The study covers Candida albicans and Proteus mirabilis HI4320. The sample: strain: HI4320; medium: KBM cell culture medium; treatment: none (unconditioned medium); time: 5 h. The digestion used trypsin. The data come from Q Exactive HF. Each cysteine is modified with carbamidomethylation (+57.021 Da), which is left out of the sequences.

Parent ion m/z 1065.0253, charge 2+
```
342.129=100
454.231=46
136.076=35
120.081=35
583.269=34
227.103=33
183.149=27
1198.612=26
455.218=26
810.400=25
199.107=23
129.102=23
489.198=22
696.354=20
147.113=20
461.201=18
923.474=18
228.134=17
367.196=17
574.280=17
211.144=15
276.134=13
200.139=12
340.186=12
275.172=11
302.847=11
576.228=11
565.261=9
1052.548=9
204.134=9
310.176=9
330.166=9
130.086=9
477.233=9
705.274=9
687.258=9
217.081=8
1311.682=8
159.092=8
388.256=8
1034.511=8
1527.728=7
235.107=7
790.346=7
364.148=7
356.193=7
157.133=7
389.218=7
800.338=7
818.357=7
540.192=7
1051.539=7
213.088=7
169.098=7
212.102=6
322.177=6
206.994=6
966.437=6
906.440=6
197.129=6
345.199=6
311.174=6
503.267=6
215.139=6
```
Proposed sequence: LPEDFSELFQLNIESGYK, 0.99
PTMs: none
Theoretical neutral mass: 2128.0365 Da
Protein match: Protease IV (Signal peptide peptidase) (sppA, B4EXT2)
Protein positions: 472-489
Species: Proteus mirabilis
Stretches of unproven order: L1-P2, F5-E7
Annotated peaks: 147.113 [y1], 310.176 [y2], 367.196 [y3], 454.231 [y4], 583.269 [y5], 696.354 [y6], 810.400 [y7], 923.474 [y8], 1051.539 [y9], 1198.612 [y10], 1311.682 [y11], 211.144 [b2], 340.186 [b3], 455.218 [b4], 818.357 [b7], 129.102 [y1-H2O], 130.086 [y1-NH3], 565.261 [y5-H2O], 1034.511 [y9-NH3], 322.177 [b3-H2O], 800.338 [b7-H2O], 183.149 [a2], 199.107 [int. PE-CO], 200.139 [int. LN-CO], 217.081 [int. SE], 227.103 [int. PE], 228.134 [int. LN], 235.107 [int. FS], 276.134 [int. FQ], 330.166 [int. SEL], 342.129 [int. PED], 356.193 [int. QLN], 364.148 [int. FSE], 389.218 [int. LFQ], 477.233 [int. FSEL], 489.198 [int. PEDF], 576.228 [int. PEDFS], 705.274 [int. PEDFSE], 120.081 [immonium F], 136.076 [immonium Y]